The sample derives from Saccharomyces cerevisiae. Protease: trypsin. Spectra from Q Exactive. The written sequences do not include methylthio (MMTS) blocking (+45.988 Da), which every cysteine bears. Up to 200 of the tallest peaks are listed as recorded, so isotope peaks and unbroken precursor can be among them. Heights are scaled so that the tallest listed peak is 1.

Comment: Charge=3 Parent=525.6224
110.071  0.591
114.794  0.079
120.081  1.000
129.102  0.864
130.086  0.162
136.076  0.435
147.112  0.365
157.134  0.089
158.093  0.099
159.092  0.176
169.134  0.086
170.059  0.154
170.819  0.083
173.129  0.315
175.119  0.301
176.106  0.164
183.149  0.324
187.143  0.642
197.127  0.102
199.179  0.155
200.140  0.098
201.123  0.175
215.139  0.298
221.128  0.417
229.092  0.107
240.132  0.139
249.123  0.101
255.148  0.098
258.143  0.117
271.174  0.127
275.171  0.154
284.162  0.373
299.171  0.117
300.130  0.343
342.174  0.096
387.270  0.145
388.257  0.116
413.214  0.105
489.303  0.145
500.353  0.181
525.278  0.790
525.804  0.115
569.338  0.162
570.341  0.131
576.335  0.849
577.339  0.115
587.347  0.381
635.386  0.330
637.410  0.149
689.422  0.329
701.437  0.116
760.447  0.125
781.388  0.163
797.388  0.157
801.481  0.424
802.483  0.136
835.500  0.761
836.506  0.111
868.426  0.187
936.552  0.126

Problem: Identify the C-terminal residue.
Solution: Lysine, i.e. K.

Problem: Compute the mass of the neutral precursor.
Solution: 1573.845 Da [(m/z − 1.00728) × 3].

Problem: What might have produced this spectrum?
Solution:
#1 TFAHSLASALSTLQK, probability 0.99

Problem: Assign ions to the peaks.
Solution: 110.07 immonium H, 120.08 immonium F, 129.10 y_1-H2O, 130.09 y_1-NH3, 147.11 y_1, 221.13 a_2, 249.12 b_2, 258.14 y_2-NH3, 275.17 y_2, 388.26 y_3, 489.30 y_4, 576.34 y_5, 577.34 y_5 isotope, 689.42 y_6, 760.45 y_7, 797.39 b_8-H2O, 868.43 b_9-H2O